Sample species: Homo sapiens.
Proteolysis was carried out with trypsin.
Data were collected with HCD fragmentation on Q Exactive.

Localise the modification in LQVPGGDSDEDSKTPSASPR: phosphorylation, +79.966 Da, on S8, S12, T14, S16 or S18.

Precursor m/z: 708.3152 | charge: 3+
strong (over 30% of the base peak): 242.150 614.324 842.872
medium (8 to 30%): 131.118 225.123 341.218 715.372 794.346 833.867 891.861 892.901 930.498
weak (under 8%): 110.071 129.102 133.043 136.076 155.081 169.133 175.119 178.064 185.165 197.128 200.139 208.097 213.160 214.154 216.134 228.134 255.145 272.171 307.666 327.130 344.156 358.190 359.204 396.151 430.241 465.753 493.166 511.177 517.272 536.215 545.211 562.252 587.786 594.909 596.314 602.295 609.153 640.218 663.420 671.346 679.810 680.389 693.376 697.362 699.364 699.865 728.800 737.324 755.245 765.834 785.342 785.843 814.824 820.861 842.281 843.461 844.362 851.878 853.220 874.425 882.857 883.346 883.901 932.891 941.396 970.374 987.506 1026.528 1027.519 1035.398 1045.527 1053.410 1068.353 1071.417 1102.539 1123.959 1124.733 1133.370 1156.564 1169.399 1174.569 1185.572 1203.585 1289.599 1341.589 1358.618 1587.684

The modification resides on S8; written in full, LQVPGGDS(ph)DEDSKTPSASPR. Looking at y9 at 930.498, y10 at 1045.527 and y11 at 1174.569, the match is with S8, not with S12. A fit to y7 at 715.372, y9 at 930.498 and y10 at 1045.527 is obtained with S8 and not with T14. Checked against y6 at 614.324, y7 at 715.372 and y9 at 930.498: S8 fits, no fit for S16.

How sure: 0.99
Explained peaks:
* 242.150 = b2
* 842.872 = y17-H3PO4++
* 614.324 = y6
* 891.861 = y17++
* 715.372 = y7
* 225.123 = b2-NH3
* 341.218 = b3
* 930.498 = y9
* 794.346 = y16-H3PO4++
* 327.130 = int PGGD
* 1045.527 = y10
* 765.834 = y15-H3PO4++
* 1174.569 = y11
* 594.909 = y17+++
* 941.396 = y18++
* 359.204 = y3
* 272.171 = y2
* 843.461 = y8
* 175.119 = y1
* 214.154 = a2
* 679.810 = y13-H3PO4++
* 517.272 = y5
* 307.666 = y6++
* 883.346 = y17-NH3++
* 200.139 = int QV-CO
* 1358.618 = y13-H3PO4
* 430.241 = y4
* 1289.599 = y12
* 255.145 = y2-NH3
* 737.324 = y14-H3PO4++
* 609.153 = int PGGDS(ph)D
* 197.128 = int VP
* 814.824 = y15++
* 228.134 = int QV
* 1587.684 = y16-H3PO4
* 465.753 = y9++
* 216.134 = int SK
* 728.800 = y13++
* 587.786 = y11++
* 697.362 = y7-H2O
* 1156.564 = y11-H2O
* 169.133 = int VP-CO
* 932.891 = y18-NH3++
* 596.314 = y6-H2O
* 155.081 = int PG
* 1027.519 = y10-H2O
* 358.190 = y7++